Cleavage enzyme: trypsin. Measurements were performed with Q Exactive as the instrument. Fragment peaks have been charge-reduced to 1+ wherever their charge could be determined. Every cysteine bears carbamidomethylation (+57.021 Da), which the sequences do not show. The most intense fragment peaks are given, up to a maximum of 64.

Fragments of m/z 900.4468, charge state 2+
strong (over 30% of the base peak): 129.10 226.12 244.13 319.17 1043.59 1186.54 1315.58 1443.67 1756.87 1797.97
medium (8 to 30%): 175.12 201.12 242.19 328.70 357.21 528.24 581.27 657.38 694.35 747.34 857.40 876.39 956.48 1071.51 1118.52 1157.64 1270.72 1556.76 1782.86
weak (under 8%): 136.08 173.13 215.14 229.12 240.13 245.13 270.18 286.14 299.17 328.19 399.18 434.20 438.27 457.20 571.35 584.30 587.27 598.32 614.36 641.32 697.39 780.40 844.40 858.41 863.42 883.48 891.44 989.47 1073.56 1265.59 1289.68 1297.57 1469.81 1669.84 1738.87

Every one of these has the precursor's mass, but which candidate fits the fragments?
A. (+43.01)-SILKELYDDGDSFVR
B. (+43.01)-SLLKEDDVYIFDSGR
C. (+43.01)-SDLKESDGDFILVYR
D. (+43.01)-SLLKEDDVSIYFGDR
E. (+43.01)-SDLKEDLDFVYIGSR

Candidate B. How many b and y ions match? 9 for A, 16 for B, 2 for C, 13 for D and 5 for E.

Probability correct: 90%
Peak labels:
ion	m/z
Y immonium	136.08
y1	175.12
b2-18	226.12
int(LK)	242.19
b2	244.13
y3	319.17
b3	357.21
y4	434.20
y5	581.27
b5	614.36
y6	694.35
b7	844.40
precursor-18(2+)	891.44
y8	956.48
y9	1071.51
y10	1186.54
y11-18	1297.57
y11	1315.58
y12	1443.67
y13	1556.76
y14	1669.84